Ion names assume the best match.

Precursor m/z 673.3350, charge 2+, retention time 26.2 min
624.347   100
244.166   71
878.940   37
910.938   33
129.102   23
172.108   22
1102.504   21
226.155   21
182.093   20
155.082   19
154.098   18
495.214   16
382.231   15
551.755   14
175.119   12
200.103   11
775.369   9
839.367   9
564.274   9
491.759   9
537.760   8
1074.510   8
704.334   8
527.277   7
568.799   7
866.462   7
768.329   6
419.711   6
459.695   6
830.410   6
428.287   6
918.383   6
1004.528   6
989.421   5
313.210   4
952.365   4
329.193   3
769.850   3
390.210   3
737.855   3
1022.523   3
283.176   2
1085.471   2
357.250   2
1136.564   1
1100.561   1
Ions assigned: [(244.166, "y2+ +PK"), (357.250, "y3+ +I"), (428.287, "y4+ +A"), (866.462, "y8+"), (313.210, "b2+ +RR"), (918.383, "b7+"), (459.695, "b7++"), (989.421, "b8+ +A"), (495.214, "b8++"), (1102.504, "b9+ +I"), (551.755, "b9++"), (129.102, "y1-H2O+"), (226.155, "y2-H2O+"), (382.231, "b3-H3PO4+"), (1004.528, "b9-H3PO4+"), (1085.471, "b9-NH3+"), (1074.510, "a9+"), (624.347, "precursor-H3PO4++")]
Possible identities:
1. RRS[+79.9663]PPEDAIPK | high
Mods: phosphorylation on S3
Formula: C54H93N18O20P
Calculated monoisotopic mass: 1344.6551 Da
Error: +0.2 ppm
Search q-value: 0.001
Taxon: Mus musculus
Stretches of unproven order: P4-D7, P10-K11

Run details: The material is from Mus musculus. Conditions of this sample: material: nuclear extract; extract: GFP-trap immunoprecipitate. Digestion enzyme: trypsin. MS/MS on Q Exactive HF-X, fragmentation by HCD.